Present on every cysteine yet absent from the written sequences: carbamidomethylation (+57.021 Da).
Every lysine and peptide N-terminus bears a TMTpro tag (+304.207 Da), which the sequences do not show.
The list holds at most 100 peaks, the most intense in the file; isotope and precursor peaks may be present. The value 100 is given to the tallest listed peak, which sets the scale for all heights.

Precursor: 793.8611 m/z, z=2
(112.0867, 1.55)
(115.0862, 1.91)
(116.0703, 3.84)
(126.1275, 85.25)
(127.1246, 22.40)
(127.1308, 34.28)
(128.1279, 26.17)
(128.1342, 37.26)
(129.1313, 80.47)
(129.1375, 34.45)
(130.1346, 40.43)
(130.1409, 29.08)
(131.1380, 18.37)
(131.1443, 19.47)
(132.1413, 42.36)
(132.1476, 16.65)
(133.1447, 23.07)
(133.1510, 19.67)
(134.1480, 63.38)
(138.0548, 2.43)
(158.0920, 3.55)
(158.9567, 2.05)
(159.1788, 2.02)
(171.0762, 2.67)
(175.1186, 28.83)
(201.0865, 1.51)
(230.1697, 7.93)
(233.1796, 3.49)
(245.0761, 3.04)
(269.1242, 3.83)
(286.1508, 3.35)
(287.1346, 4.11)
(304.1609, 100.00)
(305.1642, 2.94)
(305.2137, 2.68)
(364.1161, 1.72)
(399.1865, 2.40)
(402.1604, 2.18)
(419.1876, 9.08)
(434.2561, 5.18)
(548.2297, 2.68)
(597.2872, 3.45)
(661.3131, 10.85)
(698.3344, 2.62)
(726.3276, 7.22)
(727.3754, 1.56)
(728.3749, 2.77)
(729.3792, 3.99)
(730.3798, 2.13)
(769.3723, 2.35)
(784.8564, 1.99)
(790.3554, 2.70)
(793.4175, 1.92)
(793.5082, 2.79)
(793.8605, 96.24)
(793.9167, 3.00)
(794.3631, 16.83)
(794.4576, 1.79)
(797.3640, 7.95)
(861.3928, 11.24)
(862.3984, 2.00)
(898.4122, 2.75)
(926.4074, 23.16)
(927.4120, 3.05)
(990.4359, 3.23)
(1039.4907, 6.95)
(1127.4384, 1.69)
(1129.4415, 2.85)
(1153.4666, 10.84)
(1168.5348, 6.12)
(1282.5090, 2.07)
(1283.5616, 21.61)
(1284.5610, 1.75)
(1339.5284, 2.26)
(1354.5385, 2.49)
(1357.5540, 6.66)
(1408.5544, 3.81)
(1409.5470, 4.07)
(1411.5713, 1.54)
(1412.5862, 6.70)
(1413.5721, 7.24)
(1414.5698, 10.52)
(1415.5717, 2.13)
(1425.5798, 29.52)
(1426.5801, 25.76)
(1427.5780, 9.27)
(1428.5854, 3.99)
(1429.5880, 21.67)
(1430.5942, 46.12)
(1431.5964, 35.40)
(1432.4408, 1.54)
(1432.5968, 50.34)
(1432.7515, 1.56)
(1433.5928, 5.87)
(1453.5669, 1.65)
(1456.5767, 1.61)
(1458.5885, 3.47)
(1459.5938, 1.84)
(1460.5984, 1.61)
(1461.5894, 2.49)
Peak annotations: 175.12 y1, 304.16 y2, 419.19 y3, 548.23 y4, 661.31 y5, 790.36 y6, 861.39 y7, 990.44 y8, 1153.47 y9, 434.26 b1, 597.29 b2, 726.33 b3, 797.36 b4, 926.41 b5, 1039.49 b6, 1168.53 b7, 1283.56 b8, 158.09 y1-NH3, 286.15 y2-H2O, 287.13 y2-NH3, 402.16 y3-NH3, 698.33 a3, 769.37 a4, 898.41 a5, 784.86 precursor-H2O++, 793.86 precursor++, 201.09 internal-EA, 245.08 internal-ED, 364.12 internal-M[+31.9898]EA, 112.09 imm(R-NH3), 305.21 cleaved tag, 126.13 tag reporter, 127.12 tag reporter, 127.13 tag reporter, 128.13 tag reporter, 128.13 tag reporter, 129.13 tag reporter, 129.14 tag reporter, 130.13 tag reporter, 130.14 tag reporter, 131.14 tag reporter, 131.14 tag reporter, 132.14 tag reporter, 132.15 tag reporter, 133.14 tag reporter, 133.15 tag reporter, 134.15 tag reporter, 305.16 y2 iso1, 794.36 precursor++ iso1, 862.40 y7 iso1, 927.41 b5 iso1, 1284.56 b8 iso1
Proposed sequence: EM[+31.9898]EAELEDER
Confidence: probable
PTMs: dioxidation on M2
Elemental formula: C57[13C]7H104N14[15N]2O28S
Share of listed intensity explained: 74%
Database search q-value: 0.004
From protein: Myosin-9 (MYH9, P35579)
Residues: 1593-1602
Precursor neutral mass: 1585.708 Da
Order not shown by the fragments: none

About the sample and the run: This sample is of Homo sapiens origin. The proteins underwent trypsin digestion. The instrument was Orbitrap Exploris 480, and the fragmentation method was HCD.